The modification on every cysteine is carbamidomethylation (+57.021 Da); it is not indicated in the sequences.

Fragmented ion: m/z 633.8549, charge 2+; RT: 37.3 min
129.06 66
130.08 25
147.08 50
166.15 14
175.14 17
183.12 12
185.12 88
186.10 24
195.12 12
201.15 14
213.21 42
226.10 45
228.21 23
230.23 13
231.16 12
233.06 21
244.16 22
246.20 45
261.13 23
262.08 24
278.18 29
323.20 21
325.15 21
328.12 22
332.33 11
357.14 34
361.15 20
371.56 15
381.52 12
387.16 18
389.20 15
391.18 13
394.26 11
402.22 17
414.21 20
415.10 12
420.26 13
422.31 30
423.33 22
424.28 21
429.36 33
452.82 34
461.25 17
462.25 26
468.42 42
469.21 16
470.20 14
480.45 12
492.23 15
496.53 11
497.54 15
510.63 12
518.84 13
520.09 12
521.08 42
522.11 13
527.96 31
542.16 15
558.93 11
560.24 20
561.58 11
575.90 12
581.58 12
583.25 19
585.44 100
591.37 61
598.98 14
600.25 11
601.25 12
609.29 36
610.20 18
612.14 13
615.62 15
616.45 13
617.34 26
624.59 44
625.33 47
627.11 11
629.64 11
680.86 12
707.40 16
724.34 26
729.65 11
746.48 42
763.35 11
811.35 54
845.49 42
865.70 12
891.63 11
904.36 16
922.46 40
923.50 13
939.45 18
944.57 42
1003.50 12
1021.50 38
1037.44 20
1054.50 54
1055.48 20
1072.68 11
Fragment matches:
y1: 147.08
y2: 246.20
y4: 402.22
y8: 746.48
y9: 845.49
y10: 944.57
y11: 1072.68
y12^2: 585.44
b2: 195.12
b3: 323.20
b4: 422.31
b7: 707.40
b10: 922.46
b11: 1021.50
y1-18: 129.06
y2-18: 228.21
b11-18: 1003.50
a4: 394.26
y6 or b6-18: 560.24
precursor-18^2: 624.59
b10+i: 923.50
Interpretation: PPQVVGEGTGVVK
Confidence: almost certain, 99%
PTMs: none
Molecular formula: C56H95N15O18
Calculated mass: 1265.6980 Da
Matched intensity: 29%
Bond coverage: 10 of 12
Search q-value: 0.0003
Neutral mass: 1265.695 Da
Order not fixed by the main ion series: G6-E7, G8-T9

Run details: Organisms in this study: Rhizobium sp. Leaf68 and Sphingomonas sp. Leaf257. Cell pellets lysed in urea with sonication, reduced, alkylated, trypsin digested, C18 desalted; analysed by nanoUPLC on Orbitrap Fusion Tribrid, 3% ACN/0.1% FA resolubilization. For digestion, trypsin was used. Instrument = Orbitrap Fusion; fragmentation = HCD. Fragment tolerance: 0.5 m/z.